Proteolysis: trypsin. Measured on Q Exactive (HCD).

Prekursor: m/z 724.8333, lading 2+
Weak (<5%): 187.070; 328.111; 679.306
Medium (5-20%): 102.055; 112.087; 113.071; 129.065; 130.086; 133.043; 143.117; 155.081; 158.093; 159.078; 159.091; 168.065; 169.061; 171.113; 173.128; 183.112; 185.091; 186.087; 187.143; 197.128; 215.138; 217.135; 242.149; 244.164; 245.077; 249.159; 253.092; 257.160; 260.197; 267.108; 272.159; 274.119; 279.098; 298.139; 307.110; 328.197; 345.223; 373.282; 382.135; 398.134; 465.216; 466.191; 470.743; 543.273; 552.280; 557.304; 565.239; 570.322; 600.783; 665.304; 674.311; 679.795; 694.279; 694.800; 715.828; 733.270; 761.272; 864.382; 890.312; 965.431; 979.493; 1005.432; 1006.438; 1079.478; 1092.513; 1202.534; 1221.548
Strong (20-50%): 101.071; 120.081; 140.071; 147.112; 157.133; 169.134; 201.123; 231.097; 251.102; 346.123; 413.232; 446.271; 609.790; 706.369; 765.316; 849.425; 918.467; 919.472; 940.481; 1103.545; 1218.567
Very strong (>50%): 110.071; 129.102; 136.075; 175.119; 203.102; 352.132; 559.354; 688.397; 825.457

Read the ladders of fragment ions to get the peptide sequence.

Precursor: m/z 724.8333; charge: 2+; neutral mass: 1447.652 Da.

y ions read from the C-terminal end; the starting point is water plus a proton (19.018):
y1 175.119: +156.101 = R
y3 345.223: +170.104 = possibly A + V, or G + L/I
y4 446.271: +101.048 = T
y5 559.354: +113.083 = L/I
y6 688.397: +129.043 = E
y7 825.457: +137.060 = H
y8 940.481: +115.024 = D
y9 1103.545: +163.064 = Y
y10 1218.567: +115.022 = D
Delta (MH+ - last y): 230.09 = possibly E + T, or M + V

The b ions, taken from the N-terminus, build up from a proton (1.007):
b2 231.097: +230.090 = possibly E + T, or M + V
b3 346.123: +115.026 = D
b ion 761.272: +415.149 = a gap, left open
b ion 890.312: +129.040 = E

Partial sequence: {230.090}DYDHELT{170.104}R. Mass does not tell L from I, so L stands for either.

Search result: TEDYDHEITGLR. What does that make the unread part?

230.090 Da is TE, whose residues add up to 230.090.
170.104 Da is GL, whose residues add up to 170.106.
Peptide mass: 1447.658 Da (calculated).

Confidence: 99%
What each peak is:
mz,ion
175.12,y1
345.22,y3
446.27,y4
559.35,y5
688.40,y6
825.46,y7
413.23,y7 2+
940.48,y8
470.74,y8 2+
1103.55,y9
552.28,y9 2+
1218.57,y10
609.79,y10 2+
674.31,y11 2+
231.10,b2
346.12,b3
761.27,b6
890.31,b7
158.09,y1-NH3
328.20,y3-NH3
543.27,y9-H2O 2+
600.78,y10-H2O 2+
665.30,y11-H2O 2+
328.11,b3-H2O
203.10,a2
715.83,prec-H2O 2+
143.12,internal GL-CO
159.08,internal TG
171.11,internal GL
187.14,internal IT-CO
197.13,internal IT-H2O
215.14,internal IT
245.08,internal ED
251.10,internal DY-CO
253.09,internal DH
267.11,internal HE
272.16,internal ITG
279.10,internal DY
382.14,internal DHE
102.06,imm E
110.07,imm H
112.09,imm R-NH3
136.08,imm Y